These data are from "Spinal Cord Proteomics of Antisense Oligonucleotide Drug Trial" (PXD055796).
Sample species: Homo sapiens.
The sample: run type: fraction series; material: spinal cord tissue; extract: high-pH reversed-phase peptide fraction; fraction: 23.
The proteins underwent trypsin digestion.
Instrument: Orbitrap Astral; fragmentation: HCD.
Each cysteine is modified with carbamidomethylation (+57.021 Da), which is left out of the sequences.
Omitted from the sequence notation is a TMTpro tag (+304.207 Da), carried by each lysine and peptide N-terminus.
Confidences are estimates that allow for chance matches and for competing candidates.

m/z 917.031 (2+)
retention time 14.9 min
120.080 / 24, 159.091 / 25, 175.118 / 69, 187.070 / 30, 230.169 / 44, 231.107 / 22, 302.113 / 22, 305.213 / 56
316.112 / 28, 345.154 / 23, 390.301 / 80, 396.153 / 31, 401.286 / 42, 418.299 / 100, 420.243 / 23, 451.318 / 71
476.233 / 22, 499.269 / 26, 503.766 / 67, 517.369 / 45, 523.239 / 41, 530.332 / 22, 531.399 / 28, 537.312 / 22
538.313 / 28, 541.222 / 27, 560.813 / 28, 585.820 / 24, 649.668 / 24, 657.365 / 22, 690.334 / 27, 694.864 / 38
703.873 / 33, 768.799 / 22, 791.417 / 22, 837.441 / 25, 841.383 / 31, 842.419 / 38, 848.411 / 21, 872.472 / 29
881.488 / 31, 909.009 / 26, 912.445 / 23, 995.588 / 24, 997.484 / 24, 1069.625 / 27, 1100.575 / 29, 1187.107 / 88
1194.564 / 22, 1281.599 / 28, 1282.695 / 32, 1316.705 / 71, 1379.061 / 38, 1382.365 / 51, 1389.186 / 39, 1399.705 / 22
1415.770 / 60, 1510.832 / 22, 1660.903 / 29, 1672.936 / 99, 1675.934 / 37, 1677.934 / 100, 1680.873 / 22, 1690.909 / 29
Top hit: IVSCGNAIIAELLR
Certainty: highly likely, 90%
Calculated mass: 1832.0514 Da | Cleavages seen: 6 of 13 | Taxon: Homo sapiens | Observed mass: 1832.047 Da | Stretches of unproven order: S3-C4, G5-A10
Peak labels: y1 (175.118), intact tag (305.213), a1 (390.301), y3 (401.286), b1 (418.299), b2 (517.369), y4 (530.332), y9-NH3 (995.588), y10 (1069.625), y12 (1316.705), y13 (1415.770)